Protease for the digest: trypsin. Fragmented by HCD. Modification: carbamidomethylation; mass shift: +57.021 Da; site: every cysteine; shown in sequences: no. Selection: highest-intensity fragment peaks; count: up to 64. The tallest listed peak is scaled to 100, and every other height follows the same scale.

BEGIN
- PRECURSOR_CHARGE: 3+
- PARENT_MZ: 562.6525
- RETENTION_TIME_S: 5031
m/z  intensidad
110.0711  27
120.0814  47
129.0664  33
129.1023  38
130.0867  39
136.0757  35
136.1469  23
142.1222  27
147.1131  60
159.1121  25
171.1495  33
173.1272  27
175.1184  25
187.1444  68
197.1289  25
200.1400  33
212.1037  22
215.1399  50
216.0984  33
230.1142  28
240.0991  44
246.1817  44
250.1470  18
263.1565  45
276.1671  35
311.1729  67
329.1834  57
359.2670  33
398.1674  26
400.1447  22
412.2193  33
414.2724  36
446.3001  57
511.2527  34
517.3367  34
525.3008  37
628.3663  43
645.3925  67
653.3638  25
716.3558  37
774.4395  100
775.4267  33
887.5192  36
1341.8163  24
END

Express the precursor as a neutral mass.
A neutral mass of 1684.936 Da follows from (m/z − 1.00728) × 3.

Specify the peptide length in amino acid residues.
A total of 15 residues.

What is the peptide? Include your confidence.
ITNLTQQLEQASIVK
Certainty: 99%

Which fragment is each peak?
y1 (147.11), y2 (246.18), y3 (359.27), y4 (446.30), y5 (517.34), y6 (645.39), y7 (774.44), y8 (887.52), b2 (215.14), b3 (329.18), y1-H2O (129.10), y1-NH3 (130.09), y6-NH3 (628.37), b2-H2O (197.13), b3-H2O (311.17), b5-H2O (525.30), b6-H2O (653.36), a2 (187.14), internal TQ-H2O (212.10), internal TN (216.10), internal TQ (230.11)

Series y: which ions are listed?
y1, y2, y3, y4, y5, y6, y7 and y8.

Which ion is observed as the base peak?
Peak at m/z 774.4395, assigned y7: the last 7 residues (EQASIVK), charge 1+.

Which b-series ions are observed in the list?
b2 and b3.

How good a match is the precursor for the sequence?
Calc. m/z 562.6526, error -0.2 ppm.